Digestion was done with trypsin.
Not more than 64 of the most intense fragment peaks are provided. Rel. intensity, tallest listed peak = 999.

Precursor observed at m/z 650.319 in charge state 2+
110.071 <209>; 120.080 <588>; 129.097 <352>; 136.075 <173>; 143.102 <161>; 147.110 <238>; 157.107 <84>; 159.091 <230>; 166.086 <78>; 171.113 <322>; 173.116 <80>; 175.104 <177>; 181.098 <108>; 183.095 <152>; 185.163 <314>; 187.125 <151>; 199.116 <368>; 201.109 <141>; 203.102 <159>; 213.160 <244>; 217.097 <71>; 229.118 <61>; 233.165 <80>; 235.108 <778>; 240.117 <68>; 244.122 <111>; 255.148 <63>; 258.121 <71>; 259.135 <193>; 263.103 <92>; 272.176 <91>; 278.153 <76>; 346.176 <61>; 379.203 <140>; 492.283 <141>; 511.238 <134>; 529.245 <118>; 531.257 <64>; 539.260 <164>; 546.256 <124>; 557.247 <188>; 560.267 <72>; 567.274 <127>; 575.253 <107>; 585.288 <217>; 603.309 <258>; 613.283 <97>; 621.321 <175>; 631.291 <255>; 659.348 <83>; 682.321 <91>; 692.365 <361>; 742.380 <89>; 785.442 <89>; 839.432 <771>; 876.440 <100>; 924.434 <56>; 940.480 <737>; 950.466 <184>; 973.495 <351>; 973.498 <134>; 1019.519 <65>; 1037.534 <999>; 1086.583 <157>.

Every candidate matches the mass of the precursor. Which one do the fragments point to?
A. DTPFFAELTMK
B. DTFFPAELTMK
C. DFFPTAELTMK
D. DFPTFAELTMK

D
Matched ions (b and y): 6 for A, 5 for B, 7 for C and 9 for D.

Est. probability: 0.99
Peaks accounted for: 120.080: imm F, 235.108: a2, 263.103: b2, 278.153: y2, 346.176: FPT internal, 379.203: y3, 492.283: y4, 546.256: PTFAE internal, 621.321: y5, 692.365: y6, 839.432: y7, 940.480: y8, 1019.519: y9-H2O, 1037.534: y9